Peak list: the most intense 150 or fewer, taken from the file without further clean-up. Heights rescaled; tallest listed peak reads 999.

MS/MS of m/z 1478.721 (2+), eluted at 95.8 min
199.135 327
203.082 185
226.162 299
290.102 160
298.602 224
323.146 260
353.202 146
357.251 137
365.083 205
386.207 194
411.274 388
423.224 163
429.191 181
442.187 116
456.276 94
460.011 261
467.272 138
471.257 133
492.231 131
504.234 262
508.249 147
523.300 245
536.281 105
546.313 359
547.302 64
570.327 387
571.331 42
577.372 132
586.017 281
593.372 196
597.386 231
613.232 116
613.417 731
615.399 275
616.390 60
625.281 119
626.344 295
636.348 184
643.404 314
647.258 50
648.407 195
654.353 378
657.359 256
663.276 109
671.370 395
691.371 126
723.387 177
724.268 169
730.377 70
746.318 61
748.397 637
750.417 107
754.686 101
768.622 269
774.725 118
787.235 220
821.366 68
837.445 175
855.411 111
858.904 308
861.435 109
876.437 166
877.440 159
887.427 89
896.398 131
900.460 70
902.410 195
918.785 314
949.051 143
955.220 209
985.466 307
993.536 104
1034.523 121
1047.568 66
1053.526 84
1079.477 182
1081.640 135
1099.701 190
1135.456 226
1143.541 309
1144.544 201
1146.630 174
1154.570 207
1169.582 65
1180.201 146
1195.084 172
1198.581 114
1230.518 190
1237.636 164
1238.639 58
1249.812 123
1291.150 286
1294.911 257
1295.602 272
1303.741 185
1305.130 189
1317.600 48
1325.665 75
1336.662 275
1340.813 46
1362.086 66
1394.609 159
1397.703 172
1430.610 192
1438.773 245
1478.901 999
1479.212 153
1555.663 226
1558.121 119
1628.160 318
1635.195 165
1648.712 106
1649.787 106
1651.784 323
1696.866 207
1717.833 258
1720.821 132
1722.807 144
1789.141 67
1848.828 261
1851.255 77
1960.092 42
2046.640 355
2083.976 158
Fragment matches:
423.22,y3
748.40,y6
876.44,y7
1848.83,y15
1143.54,y20^2+
456.28,b5
570.33,b6
671.37,b7
1237.64,b13
1717.83,b17
730.38,y6-H2O
2083.98,y18-H2O
654.35,b7-NH3
750.42,b8-H2O
837.45,b9-H2O
571.33,b6 iso1
877.44,y7 iso1
1238.64,b13 iso1
Rank 1: VSVVANTPSGPVEAFDFAEYQPDLFEK, probability 90%
Modifications: none
Formula: C136H198N30O44
Residues the ladder does not order: V1-A5, P8-V12, A14-F17, A18-Y20, P22-L24, F25-K27

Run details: The sample comes from Rattus norvegicus. The study compares decellularization protocols for rat diaphragms using 1% or 0.1% sodium dodecyl sulfate or 4% sodium deoxycholate, applied by orbital shaking or retrograde perfusion through the vena cava. Decellularized matrices were assessed by DNA quantification, biomechanics, histology, electron microscopy and proteomics. The protease here was trypsin. What were the spectra measured on? impact II.